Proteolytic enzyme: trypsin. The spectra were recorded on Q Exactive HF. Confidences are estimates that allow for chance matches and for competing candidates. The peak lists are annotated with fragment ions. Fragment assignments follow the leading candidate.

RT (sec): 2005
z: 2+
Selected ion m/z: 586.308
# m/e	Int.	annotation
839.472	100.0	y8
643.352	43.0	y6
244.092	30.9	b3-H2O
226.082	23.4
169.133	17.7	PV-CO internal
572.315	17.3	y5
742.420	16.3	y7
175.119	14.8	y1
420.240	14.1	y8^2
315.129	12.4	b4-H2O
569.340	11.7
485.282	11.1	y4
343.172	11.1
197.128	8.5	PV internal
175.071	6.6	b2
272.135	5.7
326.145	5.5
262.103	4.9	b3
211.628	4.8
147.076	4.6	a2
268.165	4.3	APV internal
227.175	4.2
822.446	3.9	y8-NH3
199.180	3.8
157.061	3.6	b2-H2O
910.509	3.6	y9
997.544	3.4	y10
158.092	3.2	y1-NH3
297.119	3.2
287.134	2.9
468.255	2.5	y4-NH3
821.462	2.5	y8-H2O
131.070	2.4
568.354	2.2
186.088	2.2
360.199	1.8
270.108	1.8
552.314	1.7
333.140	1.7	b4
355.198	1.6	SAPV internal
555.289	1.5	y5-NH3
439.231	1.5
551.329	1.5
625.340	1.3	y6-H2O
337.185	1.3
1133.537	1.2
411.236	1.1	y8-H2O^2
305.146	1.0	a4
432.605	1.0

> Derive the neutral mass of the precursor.
First m/z − 1.00728, then × 2: 1170.601 Da.

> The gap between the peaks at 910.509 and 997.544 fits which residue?
Subtraction gives 87.035, which matches the residue mass of serine (S) (87.032).

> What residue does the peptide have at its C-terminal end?
Arginine, written R.

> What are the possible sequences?
  SSSAPVASPNVR, probability 0.99

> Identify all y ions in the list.
y1, y4, y5, y6, y7, y8, y9 and y10.

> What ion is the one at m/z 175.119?
Identity of m/z 175.119: y1 - the last residue (R), charge 1+.